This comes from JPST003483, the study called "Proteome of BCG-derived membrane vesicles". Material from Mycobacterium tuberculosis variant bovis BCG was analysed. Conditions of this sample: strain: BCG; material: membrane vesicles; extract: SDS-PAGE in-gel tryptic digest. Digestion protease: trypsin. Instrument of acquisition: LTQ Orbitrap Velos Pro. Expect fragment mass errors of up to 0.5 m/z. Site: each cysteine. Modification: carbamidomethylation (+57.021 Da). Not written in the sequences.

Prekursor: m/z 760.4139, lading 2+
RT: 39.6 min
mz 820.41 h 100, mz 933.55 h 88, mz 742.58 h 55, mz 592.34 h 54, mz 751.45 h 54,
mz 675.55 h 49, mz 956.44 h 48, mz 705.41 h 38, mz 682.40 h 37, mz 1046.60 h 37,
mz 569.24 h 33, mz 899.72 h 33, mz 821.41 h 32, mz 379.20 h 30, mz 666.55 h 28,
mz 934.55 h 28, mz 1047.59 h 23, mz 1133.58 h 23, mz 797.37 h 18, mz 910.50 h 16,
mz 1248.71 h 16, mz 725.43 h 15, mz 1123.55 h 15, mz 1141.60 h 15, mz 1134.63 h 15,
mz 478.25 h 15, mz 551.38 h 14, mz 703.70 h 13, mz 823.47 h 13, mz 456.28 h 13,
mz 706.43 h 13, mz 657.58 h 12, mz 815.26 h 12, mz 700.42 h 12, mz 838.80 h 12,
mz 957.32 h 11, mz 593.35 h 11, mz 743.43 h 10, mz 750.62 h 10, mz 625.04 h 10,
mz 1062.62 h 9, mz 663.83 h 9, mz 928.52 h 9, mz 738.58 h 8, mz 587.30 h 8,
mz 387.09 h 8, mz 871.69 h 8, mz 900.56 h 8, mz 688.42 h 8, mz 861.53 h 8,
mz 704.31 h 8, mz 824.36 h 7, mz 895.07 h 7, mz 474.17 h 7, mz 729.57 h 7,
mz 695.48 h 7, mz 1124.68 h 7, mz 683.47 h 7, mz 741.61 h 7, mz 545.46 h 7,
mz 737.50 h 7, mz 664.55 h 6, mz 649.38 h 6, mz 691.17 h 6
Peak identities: 379.20 = y3, 387.09 = b4, 456.28 = b5-H2O, 474.17 = b5, 478.25 = y4, 569.24 = b6-H2O, 587.30 = b6, 592.34 = y5, 593.35 = y5 13C, 625.04 = y11^2, 666.55 = y12-H2O^2, 675.55 = y12^2, 682.40 = b7-H2O, 688.42 = y6-NH3, 700.42 = b7, 705.41 = y6, 706.43 = y6 13C, 751.45 = parent-H2O^2, 797.37 = b8-H2O, 820.41 = y7, 821.41 = y7 13C, 910.50 = b9-H2O, 928.52 = b9, 933.55 = y8, 934.55 = y8 13C, 1046.60 = y9, 1047.59 = y9 13C, 1123.55 = b11-H2O, 1133.58 = y10, 1134.63 = y10 13C, 1141.60 = b11, 1248.71 = y11
Candidate: LGTN[Deamidated]SLLDINVFGR, 0.98
PTMs: deamidation on N4
Precursor mass error: +5.9 ppm
Explained intensity: 68%
Bond coverage: 10 of 13
Measured neutral mass: 1518.813 Da
Residues whose order the peaks leave open: L1-G2, F12-R14